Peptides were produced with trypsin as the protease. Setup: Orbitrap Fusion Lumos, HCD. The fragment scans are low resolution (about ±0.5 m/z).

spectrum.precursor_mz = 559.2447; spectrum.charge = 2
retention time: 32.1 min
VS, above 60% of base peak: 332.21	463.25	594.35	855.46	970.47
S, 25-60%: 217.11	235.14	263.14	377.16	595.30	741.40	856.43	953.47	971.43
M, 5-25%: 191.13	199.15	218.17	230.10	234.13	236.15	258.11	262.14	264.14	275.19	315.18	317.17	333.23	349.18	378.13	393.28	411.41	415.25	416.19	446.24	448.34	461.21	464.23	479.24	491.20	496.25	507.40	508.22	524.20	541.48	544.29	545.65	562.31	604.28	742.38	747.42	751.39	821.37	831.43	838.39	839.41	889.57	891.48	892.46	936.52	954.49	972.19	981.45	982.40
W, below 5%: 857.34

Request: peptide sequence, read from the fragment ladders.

Precursor m/z = 559.2447, charge = 2+, neutral mass = 1116.475 Da.

The y ions, taken from the C-terminus, build up from water plus a proton (19.018):
y2 275.19: +256.17 = a gap consistent with K/Q + K/Q
y3 332.21: +57.02 = G
y4 463.25: +131.04 = M
y5 594.35: +131.10 = M
y6 741.40: +147.05 = F
y7 855.46: +114.06 = N
y8 970.47: +115.01 = D
Last y ion to MH+: 147.01 = F

Reading the b ions from the N-terminus, with a proton (1.007) as the start:
b2 263.14: +262.13 = a gap (could be D + F, or D + M(+15.99), or M + M, or V + Y, in either order)
b3 377.16: +114.02 = N
b4 524.20: +147.04 = F

So far the sequence reads FDNFMMG<gap 256.17>, with masses in place of the unread parts.

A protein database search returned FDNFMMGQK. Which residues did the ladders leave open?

Gap 256.17 -> QK (256.154)
The peptide's calculated mass is 1116.473 Da.

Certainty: 99%
Fragment matches:
| m/z | ion |
|---|---|
| 235.14 | a2 |
| 258.11 | y2-NH3 |
| 263.14 | b2 |
| 275.19 | y2 |
| 315.18 | y3-NH3 |
| 332.21 | y3 |
| 349.18 | a3 |
| 377.16 | b3 |
| 378.13 | b3 M+1 |
| 446.24 | y4-NH3 |
| 463.25 | y4 |
| 464.23 | y4 M+1 |
| 496.25 | a4 |
| 524.20 | b4 |
| 594.35 | y5 |
| 595.30 | y5 M+1 |
| 741.40 | y6 |
| 742.38 | y6 M+1 |
| 838.39 | y7-NH3 |
| 839.41 | y7-NH3 M+1 |
| 855.46 | y7 |
| 856.43 | y7 M+1 |
| 953.47 | y8-NH3 or b8-H2O |
| 970.47 | y8 |